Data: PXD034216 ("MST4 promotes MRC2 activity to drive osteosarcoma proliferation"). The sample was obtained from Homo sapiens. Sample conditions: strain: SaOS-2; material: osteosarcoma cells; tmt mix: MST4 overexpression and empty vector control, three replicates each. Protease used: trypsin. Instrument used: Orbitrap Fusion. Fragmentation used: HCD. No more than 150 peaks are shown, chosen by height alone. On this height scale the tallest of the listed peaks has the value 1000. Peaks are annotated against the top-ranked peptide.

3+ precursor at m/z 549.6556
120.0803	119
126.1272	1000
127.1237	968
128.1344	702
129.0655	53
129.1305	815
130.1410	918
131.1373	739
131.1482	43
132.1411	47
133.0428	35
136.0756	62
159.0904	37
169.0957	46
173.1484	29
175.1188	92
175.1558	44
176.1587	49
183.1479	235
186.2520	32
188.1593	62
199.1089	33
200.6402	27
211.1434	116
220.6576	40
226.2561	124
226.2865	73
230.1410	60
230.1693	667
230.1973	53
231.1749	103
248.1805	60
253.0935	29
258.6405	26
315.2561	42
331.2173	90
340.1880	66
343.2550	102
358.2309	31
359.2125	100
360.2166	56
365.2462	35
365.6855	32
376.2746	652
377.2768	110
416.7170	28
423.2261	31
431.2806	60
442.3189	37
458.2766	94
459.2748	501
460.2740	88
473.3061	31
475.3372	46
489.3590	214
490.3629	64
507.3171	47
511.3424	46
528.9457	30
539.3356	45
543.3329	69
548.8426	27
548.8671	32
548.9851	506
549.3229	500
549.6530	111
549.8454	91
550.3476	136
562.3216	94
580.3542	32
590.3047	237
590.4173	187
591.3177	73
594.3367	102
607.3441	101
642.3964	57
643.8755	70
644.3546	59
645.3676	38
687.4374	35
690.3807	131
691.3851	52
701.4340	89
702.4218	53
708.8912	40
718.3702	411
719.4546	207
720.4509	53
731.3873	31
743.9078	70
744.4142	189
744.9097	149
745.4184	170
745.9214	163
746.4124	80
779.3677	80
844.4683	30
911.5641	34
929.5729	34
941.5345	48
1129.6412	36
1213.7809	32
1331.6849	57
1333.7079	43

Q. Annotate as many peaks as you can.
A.
ion	m/z
y1+	376.2746
y2+	489.3590
y3+	590.4173
y4+	719.4546
y6+	929.5729
b1+	331.2173
b2+	459.2748
b3+	590.3047
b4+	718.3702
y4-H2O+	701.4340
y4-NH3+	702.4218
y6-H2O+	911.5641
a2+	431.2806
a3+	562.3216
a4+	690.3807
precursor+++	549.6530
internal PLE	340.1880
tag ion	230.1693
reporter ion	126.1272
reporter ion	127.1237
reporter ion	128.1344
reporter ion	129.1305
reporter ion	130.1410
reporter ion	131.1373
reporter ion	131.1482
reporter ion M+1	132.1411
tag ion M+1	231.1749
y1+ M+1	377.2768
b2+ M+1	460.2740
y2+ M+1	490.3629
a4+ M+1	691.3851

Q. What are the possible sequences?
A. [TMT6plex]-TQMQPLETLK[TMT6plex]
Confidence in the match: 99%
Could also be: nothing close

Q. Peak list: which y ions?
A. y1, y2, y3, y4 and y6.